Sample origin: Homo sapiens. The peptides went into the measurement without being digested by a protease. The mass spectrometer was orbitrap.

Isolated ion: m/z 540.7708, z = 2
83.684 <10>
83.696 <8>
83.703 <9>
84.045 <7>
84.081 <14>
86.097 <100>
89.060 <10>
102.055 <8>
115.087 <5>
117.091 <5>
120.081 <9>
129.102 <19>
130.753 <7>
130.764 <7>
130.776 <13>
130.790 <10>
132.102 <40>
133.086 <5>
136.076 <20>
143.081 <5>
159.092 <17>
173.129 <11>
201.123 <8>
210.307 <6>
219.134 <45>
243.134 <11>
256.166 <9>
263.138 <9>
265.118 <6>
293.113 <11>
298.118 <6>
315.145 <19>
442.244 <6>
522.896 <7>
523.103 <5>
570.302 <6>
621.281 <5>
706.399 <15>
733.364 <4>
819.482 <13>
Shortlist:
- AAIWQYESL, 0.99
Modifications: none | Chemical formula: C51H73N11O15 | Calculated monoisotopic mass: 1079.5288 Da | Cleavages seen: 7 of 8 | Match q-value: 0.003 | From protein: Presenilin-associated rhomboid-like protein, mitochondrial (PARL, Q9H300) | Position in protein: 116-124 | Precursor neutral mass: 1079.527 Da
Assigned peaks: 84.045 imm E-18; 86.097 imm L/I; 102.055 imm E; 115.087 a2; 132.102 y1; 136.076 imm Y; 143.081 b2; 159.092 imm W; 201.123 y2-18; 219.134 y2; 256.166 b3; 265.118 int YE-28; 293.113 int YE; 315.145 int WQ; 442.244 b4; 570.302 b5; 621.281 y5-18; 733.364 b6